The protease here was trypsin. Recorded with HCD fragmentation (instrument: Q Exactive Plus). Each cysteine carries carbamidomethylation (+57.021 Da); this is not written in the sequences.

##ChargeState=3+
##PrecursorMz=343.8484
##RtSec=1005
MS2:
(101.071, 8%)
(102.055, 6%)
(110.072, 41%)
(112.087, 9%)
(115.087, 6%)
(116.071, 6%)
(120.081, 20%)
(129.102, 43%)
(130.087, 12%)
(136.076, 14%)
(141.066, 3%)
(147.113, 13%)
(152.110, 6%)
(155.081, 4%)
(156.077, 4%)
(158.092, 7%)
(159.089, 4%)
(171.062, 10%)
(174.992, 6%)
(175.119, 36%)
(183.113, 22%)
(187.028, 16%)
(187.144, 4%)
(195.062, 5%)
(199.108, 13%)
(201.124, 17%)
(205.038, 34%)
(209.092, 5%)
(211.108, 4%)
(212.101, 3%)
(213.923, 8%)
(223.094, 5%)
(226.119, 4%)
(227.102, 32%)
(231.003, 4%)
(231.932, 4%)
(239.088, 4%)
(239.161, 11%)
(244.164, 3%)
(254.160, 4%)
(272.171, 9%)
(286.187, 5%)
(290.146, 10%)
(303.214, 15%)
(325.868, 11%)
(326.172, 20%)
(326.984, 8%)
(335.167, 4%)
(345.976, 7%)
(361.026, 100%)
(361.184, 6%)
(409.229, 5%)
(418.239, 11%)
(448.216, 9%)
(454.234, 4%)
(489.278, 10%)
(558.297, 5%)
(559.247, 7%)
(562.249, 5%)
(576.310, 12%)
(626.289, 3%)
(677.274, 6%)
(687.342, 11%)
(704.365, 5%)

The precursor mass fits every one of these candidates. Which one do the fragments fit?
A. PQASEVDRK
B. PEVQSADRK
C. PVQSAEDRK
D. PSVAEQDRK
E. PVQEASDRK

Choice B, PEVQSADRK. Ion matches (b and y): 5 for A, 10 for B, 4 for C, 4 for D and 6 for E.

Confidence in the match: 99%
Matched peaks:
129.102 → y1-H2O
227.102 → b2
326.172 → b3
303.214 → y2
147.113 → y1
199.108 → a2
576.310 → y5
130.087 → y1-NH3
418.239 → y3
687.342 → y6-NH3
489.278 → y4
112.087 → imm(R-NH3)
101.071 → imm(Q)
102.055 → imm(E)
152.110 → y2(2+)
286.187 → y2-NH3
704.365 → y6
558.297 → y5-H2O
209.092 → b2-H2O
454.234 → b4